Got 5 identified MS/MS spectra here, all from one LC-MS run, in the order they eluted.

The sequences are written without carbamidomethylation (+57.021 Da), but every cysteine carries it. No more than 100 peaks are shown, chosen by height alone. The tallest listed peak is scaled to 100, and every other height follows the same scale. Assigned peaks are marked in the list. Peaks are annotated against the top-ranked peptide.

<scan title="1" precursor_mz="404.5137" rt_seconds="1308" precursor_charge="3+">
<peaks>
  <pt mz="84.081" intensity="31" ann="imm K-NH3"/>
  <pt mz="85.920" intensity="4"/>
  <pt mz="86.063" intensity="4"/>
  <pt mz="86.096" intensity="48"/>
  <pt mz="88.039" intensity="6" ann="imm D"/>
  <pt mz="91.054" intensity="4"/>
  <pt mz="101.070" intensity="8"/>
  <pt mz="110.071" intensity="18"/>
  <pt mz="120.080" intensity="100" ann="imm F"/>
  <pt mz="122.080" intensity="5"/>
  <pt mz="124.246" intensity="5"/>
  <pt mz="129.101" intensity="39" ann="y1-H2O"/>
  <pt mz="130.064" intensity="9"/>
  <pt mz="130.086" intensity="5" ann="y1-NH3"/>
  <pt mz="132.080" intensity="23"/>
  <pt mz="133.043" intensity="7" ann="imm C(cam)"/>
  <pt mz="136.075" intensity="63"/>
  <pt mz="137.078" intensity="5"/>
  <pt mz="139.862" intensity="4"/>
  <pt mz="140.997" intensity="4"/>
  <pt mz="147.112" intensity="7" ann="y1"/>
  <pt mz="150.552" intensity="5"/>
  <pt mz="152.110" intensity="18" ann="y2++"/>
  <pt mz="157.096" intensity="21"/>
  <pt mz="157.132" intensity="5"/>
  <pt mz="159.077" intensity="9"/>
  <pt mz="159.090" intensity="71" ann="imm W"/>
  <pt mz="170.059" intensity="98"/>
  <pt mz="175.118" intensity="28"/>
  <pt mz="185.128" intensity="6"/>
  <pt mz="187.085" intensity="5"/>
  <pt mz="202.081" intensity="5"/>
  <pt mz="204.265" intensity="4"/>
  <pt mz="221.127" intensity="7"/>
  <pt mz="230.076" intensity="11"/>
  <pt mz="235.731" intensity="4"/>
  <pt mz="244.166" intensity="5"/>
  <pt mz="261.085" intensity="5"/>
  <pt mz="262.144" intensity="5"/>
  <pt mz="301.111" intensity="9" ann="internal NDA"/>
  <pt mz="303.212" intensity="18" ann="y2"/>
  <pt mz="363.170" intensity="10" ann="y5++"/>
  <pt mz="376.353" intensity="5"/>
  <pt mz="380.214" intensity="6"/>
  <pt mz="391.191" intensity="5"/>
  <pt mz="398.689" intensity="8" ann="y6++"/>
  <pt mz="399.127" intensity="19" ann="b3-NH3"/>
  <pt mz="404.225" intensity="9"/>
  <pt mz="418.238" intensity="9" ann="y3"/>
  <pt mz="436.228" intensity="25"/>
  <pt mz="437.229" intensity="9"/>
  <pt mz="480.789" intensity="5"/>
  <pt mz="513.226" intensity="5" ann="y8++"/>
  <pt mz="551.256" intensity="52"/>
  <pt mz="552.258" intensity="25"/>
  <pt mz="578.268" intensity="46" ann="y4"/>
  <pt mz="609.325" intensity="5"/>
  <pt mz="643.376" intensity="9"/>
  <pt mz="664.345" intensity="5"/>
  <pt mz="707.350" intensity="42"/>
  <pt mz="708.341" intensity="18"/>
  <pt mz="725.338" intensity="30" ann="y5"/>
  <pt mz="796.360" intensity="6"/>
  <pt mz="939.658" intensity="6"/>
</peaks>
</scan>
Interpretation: WNDAFCDRK
Posterior probability: 99%

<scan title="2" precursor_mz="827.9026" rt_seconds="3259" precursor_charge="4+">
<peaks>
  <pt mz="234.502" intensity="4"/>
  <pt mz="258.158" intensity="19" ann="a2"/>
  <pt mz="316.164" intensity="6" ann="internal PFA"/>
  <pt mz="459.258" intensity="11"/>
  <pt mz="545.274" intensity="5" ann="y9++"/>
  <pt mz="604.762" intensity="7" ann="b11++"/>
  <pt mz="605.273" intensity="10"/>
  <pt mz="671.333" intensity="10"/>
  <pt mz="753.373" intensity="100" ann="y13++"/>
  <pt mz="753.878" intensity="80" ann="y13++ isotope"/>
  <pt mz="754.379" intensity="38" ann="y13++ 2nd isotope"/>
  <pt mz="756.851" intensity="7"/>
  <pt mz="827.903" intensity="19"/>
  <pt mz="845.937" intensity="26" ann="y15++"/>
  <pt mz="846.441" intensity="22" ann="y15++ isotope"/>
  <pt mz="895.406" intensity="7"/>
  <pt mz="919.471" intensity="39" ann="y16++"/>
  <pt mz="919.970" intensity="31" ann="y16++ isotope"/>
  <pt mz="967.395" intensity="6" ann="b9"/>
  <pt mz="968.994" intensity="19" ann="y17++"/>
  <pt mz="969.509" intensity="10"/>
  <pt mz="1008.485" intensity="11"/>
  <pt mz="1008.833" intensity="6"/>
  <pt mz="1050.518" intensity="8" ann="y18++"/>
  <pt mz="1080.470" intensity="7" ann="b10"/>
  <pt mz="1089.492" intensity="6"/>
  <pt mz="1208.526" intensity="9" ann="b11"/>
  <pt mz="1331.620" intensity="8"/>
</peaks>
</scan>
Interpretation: WVGADHADDIQYVFGKPFATPTGYRPQDR isolated at M+1
Posterior probability: 90%

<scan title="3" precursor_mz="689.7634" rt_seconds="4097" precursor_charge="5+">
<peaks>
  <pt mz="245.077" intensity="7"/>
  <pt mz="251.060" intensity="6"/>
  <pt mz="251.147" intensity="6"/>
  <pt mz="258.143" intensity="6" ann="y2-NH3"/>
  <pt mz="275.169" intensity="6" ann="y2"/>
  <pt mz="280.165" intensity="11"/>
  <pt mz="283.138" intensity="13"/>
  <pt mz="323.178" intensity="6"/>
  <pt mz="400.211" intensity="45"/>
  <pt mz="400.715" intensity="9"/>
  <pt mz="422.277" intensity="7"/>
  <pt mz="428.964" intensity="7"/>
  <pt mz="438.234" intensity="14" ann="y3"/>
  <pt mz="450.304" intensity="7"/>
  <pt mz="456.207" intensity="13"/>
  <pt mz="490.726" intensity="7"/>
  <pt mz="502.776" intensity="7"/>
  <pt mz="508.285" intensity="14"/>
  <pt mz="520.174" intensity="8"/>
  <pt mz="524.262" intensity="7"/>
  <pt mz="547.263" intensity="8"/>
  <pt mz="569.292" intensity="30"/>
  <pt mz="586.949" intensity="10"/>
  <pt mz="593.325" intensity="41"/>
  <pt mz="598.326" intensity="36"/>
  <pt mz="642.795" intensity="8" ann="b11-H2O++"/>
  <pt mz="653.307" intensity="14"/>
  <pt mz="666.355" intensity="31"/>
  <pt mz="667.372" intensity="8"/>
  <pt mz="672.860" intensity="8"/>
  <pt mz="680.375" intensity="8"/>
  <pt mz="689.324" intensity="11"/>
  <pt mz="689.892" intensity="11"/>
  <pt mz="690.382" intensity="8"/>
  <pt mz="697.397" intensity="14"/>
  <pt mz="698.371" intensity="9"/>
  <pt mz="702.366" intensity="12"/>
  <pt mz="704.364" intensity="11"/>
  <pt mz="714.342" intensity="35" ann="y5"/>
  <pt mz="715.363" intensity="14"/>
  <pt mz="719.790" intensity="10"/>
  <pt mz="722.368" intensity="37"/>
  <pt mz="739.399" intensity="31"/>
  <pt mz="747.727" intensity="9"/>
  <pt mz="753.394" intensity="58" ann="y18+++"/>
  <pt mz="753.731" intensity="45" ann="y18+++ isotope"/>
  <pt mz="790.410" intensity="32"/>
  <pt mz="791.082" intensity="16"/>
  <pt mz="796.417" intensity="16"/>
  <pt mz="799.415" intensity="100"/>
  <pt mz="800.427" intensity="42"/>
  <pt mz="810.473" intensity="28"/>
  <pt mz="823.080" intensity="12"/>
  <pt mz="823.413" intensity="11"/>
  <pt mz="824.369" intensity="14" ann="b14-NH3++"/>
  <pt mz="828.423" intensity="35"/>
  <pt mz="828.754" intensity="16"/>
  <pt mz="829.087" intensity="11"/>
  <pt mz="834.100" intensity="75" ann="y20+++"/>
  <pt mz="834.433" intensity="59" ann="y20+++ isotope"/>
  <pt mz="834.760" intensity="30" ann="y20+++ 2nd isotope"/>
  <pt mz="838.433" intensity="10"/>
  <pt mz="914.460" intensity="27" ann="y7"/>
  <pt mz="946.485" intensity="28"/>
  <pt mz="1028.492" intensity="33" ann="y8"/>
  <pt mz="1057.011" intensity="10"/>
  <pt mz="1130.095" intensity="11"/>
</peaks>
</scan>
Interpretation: (carb)-M(ox)KGLIDEVNQDFTNRINKLKNSLFEYQK
Posterior probability: 90%

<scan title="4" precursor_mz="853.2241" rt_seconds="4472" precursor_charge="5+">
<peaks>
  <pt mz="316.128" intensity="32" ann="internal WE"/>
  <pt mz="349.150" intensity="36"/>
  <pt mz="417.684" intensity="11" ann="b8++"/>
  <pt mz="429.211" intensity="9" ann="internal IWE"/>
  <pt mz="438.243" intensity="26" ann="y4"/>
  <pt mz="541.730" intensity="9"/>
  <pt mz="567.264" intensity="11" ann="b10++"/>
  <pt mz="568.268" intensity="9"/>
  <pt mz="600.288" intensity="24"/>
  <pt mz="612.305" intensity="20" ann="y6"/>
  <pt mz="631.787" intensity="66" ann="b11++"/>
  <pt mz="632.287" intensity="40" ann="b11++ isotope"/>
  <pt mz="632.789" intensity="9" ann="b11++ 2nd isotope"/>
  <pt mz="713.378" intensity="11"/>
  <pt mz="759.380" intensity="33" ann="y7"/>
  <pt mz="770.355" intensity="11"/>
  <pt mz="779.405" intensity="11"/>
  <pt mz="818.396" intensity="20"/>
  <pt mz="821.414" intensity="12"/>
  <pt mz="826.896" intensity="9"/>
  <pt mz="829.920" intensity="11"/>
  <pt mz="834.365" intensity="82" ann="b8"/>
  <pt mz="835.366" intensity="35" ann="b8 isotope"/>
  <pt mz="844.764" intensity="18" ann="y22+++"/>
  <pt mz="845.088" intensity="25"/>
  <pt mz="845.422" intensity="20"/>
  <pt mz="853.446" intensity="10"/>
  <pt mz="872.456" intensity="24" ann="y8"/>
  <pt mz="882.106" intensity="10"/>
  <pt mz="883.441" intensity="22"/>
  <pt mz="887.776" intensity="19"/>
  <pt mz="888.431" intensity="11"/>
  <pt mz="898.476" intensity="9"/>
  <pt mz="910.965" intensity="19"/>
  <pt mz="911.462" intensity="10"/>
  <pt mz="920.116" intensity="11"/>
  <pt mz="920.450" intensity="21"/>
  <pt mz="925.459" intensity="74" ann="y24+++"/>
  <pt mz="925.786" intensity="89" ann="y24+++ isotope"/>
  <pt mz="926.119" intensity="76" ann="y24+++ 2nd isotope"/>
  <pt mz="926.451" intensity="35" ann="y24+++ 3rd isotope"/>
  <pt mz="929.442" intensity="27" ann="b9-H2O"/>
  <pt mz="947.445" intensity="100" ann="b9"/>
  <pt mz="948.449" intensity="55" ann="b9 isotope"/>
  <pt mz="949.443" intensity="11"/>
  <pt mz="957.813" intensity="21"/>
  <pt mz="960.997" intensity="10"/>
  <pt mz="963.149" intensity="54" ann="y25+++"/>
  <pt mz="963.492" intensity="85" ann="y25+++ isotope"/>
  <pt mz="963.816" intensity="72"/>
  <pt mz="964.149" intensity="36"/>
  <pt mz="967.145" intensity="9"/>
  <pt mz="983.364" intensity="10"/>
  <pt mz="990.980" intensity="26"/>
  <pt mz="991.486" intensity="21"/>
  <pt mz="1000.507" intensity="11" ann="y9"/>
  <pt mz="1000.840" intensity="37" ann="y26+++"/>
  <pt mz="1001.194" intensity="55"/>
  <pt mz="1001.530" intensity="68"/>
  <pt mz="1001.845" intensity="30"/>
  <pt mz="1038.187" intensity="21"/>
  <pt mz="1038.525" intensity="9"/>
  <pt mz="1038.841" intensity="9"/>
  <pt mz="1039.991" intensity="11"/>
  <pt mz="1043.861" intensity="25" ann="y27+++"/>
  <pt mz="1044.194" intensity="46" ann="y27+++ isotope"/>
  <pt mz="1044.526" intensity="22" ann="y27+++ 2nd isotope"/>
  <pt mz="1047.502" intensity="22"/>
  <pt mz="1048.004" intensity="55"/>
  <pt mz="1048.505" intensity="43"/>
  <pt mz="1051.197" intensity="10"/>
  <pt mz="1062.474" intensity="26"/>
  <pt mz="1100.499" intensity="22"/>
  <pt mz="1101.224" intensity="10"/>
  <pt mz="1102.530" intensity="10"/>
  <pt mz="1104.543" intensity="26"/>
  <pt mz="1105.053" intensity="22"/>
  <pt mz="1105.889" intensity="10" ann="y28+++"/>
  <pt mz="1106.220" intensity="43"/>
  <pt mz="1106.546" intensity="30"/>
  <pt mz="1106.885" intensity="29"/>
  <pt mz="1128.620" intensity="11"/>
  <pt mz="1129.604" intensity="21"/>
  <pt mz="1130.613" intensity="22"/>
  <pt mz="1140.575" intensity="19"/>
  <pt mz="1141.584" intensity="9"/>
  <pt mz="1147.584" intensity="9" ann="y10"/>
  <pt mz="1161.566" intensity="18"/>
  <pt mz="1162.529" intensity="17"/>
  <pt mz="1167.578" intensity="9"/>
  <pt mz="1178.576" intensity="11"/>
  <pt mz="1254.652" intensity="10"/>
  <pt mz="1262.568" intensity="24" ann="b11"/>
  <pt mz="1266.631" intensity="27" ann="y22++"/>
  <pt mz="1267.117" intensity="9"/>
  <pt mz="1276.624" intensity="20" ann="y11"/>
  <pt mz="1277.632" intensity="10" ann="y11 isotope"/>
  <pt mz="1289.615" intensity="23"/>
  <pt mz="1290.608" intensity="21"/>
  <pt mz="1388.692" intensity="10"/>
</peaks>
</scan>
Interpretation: SM(ox)GGKEDLIWELLNQAQEHFGKDKSKEFQLFSSPHGK
Posterior probability: 99%

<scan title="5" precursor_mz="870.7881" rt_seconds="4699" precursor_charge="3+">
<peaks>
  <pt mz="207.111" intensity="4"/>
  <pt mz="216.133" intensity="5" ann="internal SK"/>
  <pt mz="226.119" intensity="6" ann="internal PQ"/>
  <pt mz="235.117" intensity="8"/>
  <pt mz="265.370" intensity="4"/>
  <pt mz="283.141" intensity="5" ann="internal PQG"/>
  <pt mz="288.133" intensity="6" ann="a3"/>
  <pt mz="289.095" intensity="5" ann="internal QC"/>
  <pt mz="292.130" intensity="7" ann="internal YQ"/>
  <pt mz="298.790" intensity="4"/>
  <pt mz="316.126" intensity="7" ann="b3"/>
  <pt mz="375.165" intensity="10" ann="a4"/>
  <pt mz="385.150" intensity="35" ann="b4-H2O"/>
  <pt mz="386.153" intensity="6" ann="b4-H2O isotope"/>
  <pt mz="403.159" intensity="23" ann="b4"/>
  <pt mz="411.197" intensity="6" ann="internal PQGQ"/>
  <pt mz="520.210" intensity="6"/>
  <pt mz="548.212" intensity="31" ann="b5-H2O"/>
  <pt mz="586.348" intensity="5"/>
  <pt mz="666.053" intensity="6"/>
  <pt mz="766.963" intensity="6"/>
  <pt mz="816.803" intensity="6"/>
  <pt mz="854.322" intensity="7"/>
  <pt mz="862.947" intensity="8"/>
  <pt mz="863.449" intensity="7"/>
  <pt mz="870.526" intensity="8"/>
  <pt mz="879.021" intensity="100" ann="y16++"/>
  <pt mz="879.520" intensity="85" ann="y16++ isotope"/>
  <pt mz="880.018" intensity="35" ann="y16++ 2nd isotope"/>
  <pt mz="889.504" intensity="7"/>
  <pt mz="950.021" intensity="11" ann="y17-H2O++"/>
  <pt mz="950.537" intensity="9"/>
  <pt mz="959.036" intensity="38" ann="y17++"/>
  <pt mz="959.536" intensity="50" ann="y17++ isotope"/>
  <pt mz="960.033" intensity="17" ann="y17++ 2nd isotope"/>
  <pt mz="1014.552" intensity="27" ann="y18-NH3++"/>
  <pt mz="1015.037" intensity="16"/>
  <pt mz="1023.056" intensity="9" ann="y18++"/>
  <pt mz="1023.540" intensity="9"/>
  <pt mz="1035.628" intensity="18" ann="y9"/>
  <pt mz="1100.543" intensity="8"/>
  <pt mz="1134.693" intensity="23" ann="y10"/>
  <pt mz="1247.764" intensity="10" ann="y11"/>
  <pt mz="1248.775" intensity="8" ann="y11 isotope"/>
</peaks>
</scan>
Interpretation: (pyro)-QGFSYQCPQGQVIVAVRSIFSKK
Posterior probability: 90%

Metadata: In terms of species, the sample is from Homo sapiens. Urine proteins processed on an MStern blot membrane plate, digested, analysed by LC-MS/MS on a Q Exactive with a 75 min gradient in DDA mode, 4 ul injection. Sample conditions: material: urine; method: MStern blot, Q Exactive, 75 min gradient, DDA. Digest: trypsin. The technique used to fragment the peptides was HCD.